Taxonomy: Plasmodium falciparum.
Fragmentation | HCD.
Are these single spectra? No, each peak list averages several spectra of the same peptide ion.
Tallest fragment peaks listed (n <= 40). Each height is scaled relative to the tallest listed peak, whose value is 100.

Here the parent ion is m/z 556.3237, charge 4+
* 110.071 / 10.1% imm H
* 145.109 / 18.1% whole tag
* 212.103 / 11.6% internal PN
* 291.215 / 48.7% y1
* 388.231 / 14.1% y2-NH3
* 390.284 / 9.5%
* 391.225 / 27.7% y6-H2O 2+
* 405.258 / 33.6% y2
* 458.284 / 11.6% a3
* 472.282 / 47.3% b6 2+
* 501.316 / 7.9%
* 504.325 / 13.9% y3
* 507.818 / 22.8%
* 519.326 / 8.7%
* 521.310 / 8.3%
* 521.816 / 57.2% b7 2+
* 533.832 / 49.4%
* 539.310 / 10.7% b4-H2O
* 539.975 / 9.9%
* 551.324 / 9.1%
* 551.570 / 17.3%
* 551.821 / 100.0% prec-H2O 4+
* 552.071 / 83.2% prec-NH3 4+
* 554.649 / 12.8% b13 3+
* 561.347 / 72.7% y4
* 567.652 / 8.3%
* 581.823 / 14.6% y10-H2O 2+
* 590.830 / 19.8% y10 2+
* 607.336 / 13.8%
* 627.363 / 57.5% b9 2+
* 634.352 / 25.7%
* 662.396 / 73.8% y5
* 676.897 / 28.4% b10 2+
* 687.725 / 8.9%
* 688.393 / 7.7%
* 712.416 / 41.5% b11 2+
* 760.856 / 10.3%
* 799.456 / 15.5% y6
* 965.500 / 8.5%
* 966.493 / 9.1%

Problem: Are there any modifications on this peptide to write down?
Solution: Yes, it bears an iTRAQ 4-plex tag on the N-terminus, an iTRAQ 4-plex tag on K6 and an iTRAQ 4-plex tag on K17.

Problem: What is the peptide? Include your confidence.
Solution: {"(itraq4)-NLNANK(itraq4)VPNVAHTGVNK(itraq4)": "99%"}

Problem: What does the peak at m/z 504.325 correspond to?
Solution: You are looking at y3 at m/z 504.325, which corresponds to the last 3 residues (VNK), charge 1+.